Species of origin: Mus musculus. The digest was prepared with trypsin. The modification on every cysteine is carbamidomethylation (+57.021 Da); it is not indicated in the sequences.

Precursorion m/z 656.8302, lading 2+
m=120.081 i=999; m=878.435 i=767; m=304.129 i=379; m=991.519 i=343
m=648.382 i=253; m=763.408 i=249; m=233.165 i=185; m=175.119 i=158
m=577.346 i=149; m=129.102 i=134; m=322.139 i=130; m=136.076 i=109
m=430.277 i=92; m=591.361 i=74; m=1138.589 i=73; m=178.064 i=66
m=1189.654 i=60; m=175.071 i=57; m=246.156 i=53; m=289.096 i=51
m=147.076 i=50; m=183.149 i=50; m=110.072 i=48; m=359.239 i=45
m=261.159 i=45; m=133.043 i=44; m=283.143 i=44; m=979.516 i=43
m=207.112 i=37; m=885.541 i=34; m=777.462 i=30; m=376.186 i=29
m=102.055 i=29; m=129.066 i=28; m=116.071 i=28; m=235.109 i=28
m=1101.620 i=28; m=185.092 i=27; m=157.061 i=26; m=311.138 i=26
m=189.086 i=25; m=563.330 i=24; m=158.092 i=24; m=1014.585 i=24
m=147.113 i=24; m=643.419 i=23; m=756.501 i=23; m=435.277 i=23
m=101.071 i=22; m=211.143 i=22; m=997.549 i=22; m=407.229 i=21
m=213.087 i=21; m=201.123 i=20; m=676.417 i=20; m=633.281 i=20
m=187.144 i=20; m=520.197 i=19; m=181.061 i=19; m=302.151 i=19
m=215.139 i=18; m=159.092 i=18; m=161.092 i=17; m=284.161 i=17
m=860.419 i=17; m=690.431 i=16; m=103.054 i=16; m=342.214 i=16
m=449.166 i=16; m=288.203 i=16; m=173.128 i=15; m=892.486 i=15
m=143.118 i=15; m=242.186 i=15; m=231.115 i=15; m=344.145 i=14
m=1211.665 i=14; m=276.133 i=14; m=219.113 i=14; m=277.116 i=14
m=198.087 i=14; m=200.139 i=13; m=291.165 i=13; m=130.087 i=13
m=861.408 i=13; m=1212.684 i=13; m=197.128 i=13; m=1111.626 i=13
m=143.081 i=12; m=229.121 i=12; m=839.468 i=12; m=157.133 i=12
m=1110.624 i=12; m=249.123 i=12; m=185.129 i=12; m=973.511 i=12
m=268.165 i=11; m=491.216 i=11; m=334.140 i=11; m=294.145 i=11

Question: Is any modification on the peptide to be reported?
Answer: Modifications to report: none.

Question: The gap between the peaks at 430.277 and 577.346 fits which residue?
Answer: Difference 147.069, in line with phenylalanine (F) (residue mass 147.068).

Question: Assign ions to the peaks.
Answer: {"175.119": "y1", "246.156": "y2", "359.239": "y3", "430.277": "y4", "577.346": "y5", "648.382": "y6", "763.408": "y7", "878.435": "y8", "991.519": "y9", "1138.589": "y10", "175.071": "b2", "322.139": "b3", "158.092": "y1-NH3", "342.214": "y3-NH3", "860.419": "y8-H2O", "861.408": "y8-NH3", "973.511": "y9-H2O", "157.061": "b2-H2O", "304.129": "b3-H2O", "147.076": "a2", "294.145": "a3", "157.133": "int. AL-CO", "185.129": "int. AL", "207.112": "int. SF-CO", "219.113": "int. AF", "233.165": "int. FI-CO", "235.109": "int. SF", "261.159": "int. FI", "334.140": "int. DAF", "344.145": "int. IDD", "376.186": "int. FID", "449.166": "int. DDAF", "491.216": "int. FIDD", "120.081": "F immonium"}

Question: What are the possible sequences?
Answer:
1. SSFIDDAFALAR (0.99)
Probable co-eluting peptide: CQFTLKPISDSVGVFLR (3+, m/z 656.35): y2 288.203, b2 289.096, y5 591.361, y6 690.431, y7 777.462, y8 892.486, y9 979.516, y11 1189.654